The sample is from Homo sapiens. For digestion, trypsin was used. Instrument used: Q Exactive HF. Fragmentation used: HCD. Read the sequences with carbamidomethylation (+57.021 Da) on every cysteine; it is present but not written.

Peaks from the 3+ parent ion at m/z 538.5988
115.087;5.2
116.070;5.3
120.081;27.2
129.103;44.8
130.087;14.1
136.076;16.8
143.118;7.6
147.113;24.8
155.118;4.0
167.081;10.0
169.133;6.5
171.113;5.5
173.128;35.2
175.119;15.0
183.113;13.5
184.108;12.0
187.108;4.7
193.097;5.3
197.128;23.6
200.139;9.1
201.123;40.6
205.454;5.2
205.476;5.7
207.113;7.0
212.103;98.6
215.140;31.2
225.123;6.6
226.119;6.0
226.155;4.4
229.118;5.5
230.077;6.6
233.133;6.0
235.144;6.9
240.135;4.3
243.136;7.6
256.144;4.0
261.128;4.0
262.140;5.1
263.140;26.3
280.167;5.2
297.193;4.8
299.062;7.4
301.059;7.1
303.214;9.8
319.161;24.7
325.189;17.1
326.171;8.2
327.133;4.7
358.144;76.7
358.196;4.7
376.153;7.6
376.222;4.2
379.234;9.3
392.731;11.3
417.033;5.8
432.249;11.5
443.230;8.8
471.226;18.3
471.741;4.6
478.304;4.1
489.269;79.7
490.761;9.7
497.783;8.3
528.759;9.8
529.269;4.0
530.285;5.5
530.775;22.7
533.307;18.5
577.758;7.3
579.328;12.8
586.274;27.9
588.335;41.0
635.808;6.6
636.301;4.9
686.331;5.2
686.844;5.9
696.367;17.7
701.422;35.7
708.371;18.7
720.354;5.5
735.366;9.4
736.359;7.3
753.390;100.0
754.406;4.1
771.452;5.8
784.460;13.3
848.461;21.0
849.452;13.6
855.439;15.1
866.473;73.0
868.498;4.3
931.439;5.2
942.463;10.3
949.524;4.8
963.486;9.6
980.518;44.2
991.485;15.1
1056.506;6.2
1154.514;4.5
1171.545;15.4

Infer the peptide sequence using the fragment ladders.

The precursor at m/z 538.5988 with charge 3+ has a neutral mass of 1612.775 Da.

In the y series, reading runs from the C-terminus and begins at water plus a proton (19.018):
y1 175.119: +156.101 = R
y2 303.214: +128.095 = K
y3 432.249: +129.035 = E
y4 579.328: +147.079 = F
y5 708.371: +129.043 = E
y6 855.439: +147.068 = F
y7 942.463: +87.024 = S
y8 1056.506: +114.043 = N
y9 1171.545: +115.039 = D
What is left from the last y ion to MH+: 442.24 = a gap, left open

Combined: <442.24>DNSFEFEKR. These steps give only the mass of each gap.

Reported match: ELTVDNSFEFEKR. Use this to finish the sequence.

442.24: ELTV, 442.243 by calculation
The peptide's calculated mass is 1612.773 Da.

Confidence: 99%
Assigned peaks:
- imm F, 120.081
- y1, 175.119
- a2, 215.140
- b2-H2O, 225.123
- b2, 243.136
- y2, 303.214
- b3-H2O, 326.171
- y3, 432.249
- y7^2+, 471.741
- y8^2+, 528.759
- y9-NH3^2+, 577.758
- y4, 579.328
- y9^2+, 586.274
- y10^2+, 635.808
- y11^2+, 686.331
- y5, 708.371
- y6, 855.439
- y7, 942.463
- y8, 1056.506
- y9-NH3, 1154.514
- y9, 1171.545